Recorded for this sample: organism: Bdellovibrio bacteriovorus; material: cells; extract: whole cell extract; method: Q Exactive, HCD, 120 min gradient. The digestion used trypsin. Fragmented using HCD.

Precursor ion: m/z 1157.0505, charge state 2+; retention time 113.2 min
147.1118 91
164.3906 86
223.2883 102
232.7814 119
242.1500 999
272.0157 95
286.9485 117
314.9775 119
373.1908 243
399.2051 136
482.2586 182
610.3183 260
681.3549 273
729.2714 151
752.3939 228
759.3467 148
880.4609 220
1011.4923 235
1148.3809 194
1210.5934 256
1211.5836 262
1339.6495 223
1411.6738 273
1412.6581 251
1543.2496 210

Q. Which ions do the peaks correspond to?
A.
b2	242.1500
y6	681.3549
y5	610.3183
y11	1210.5934
b3	373.1908
y9	1011.4923
y7	752.3939
y12	1339.6495
y8	880.4609
y4	482.2586
y1	147.1118

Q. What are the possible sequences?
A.
1) IQMATTEQAEQAMQAAQTAYK	confident, 99%

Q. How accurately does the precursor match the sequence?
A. Theory gives m/z 1157.0461; the error is then +3.8 ppm.

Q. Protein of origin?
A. L-glutamate gamma-semialdehyde dehydrogenase (B9G79_12515, A0A1Z3NA48, Bdellovibrio bacteriovorus), residues 525 to 545.